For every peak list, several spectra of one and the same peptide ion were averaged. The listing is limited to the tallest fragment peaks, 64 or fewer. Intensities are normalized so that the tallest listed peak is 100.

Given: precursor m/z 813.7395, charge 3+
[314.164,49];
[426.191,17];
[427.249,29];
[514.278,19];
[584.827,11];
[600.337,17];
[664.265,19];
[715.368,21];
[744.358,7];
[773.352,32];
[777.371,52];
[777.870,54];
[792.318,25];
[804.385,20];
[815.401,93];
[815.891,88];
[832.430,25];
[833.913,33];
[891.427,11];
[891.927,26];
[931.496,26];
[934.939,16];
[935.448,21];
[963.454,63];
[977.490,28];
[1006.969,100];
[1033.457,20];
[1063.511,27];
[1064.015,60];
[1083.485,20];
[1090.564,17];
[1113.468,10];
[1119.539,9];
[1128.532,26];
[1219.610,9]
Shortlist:
1. ALELSGSDIGGGYELYVDEAKPR (99%)
Mods: none
Chemical formula: C107H167N27O38
Monoisotopic mass: 2438.1965 Da
Annotation: y19 2+ at 1006.969; y18 2+ at 963.454; y20 2+ 13C at 1064.015; y14 2+ 13C at 777.870; y14 2+ at 777.371; b3 at 314.164; y15 2+ at 833.913; b8 at 773.352; b4 at 427.249; y8 at 977.490; y20 2+ at 1063.511; y6 at 715.368; y17 2+ 13C at 935.448; b5 at 514.278; y9 at 1090.564; y5 at 600.337; y17 2+ at 934.939; y16 2+ at 891.427; y10 at 1219.610

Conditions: The biological source of the sample is Zea mays. These are CID spectra.